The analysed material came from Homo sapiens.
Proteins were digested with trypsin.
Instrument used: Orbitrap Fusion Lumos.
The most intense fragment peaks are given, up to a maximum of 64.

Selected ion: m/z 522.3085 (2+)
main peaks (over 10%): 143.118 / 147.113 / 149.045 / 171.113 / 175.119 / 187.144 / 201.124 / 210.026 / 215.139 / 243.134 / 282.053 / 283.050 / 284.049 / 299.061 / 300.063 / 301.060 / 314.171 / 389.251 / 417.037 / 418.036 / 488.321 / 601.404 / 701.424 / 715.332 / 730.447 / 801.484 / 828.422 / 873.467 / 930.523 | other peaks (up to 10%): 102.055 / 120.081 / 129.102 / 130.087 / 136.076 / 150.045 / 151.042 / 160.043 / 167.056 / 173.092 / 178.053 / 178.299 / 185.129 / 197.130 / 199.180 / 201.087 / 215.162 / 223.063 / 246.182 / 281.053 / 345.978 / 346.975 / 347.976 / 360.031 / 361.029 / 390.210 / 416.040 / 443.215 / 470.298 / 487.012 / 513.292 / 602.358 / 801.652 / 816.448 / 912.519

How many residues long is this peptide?
Number of residues: 9.

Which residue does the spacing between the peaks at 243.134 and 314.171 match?
The difference is 71.037, which corresponds to alanine (A), residue mass 71.037.

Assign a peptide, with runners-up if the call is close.
LEAEIVTLR
Confidence in the match: 99%
Other candidates: n/a

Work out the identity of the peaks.
imm. E = 102.055, y1 = 175.119, a2 = 215.139, b2 = 243.134, b3 = 314.171, y3 = 389.251, b4 = 443.215, y4 = 488.321, y5 = 601.404, y6 = 730.447, y7 = 801.484, y8-H2O = 912.519, y8 = 930.523